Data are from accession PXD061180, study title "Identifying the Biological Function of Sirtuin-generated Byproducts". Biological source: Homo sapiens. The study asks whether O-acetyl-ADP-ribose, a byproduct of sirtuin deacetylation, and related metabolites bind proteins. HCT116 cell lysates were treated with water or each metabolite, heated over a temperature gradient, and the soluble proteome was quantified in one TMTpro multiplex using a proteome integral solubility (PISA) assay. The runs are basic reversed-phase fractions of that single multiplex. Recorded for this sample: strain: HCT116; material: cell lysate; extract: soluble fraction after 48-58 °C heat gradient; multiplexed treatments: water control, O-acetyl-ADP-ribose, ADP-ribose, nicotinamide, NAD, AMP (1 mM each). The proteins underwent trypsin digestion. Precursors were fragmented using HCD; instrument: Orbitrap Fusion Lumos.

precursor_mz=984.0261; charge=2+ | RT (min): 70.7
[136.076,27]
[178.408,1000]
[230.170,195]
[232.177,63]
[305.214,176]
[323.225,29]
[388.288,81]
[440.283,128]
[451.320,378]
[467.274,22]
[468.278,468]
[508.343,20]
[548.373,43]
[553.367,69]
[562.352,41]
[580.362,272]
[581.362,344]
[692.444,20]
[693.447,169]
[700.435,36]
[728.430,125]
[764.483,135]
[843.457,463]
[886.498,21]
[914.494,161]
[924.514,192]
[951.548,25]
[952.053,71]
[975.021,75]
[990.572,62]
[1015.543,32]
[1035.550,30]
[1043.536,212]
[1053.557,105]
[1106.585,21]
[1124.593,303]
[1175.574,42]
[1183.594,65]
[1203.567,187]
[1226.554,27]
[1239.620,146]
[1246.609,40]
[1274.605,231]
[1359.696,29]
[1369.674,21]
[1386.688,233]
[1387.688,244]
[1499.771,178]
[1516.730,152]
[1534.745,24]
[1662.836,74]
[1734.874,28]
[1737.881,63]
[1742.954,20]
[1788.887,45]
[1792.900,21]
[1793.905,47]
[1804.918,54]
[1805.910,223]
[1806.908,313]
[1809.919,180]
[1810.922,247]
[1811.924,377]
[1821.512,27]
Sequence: (tmtpro)-YIFDAEC(cam)ALEK(tmtpro)
ID confidence: 0.99
Monoisotopic mass: 1966.0367 Da; Matched intensity: 61%; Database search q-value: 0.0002; Protein match: DNA polymerase alpha catalytic subunit (POLA1, P09884); Position in protein: 1397-1407; Observed mass: 1966.038 Da
Interpreted peaks: 468.278 [b1], 843.457 [b4], 451.320 [y1], 581.362 [b2], 1124.593 [y7], 580.362 [y2], 1387.688 [b9], 1386.688 [y9], 1274.605 [b8], 1043.536 [b6], 924.514 [y5], 1203.567 [b7], 1499.771 [y10], 305.214 [whole tag], 693.447 [y3], 914.494 [b5], 1516.730 [b10], 1239.620 [y8], 764.483 [y4], 440.283 [a1], 728.430 [b3], 1053.557 [y6], 975.021 [prec-H2O++], 553.367 [a2], 1175.574 [a7], 562.352 [y2-H2O], 1246.609 [a8], 700.435 [a3], 1015.543 [a6], 1035.550 [y6-H2O], 1359.696 [a9], 136.076 [imm. Y], 886.498 [a5], 1369.674 [b9-H2O], 1106.585 [y7-H2O]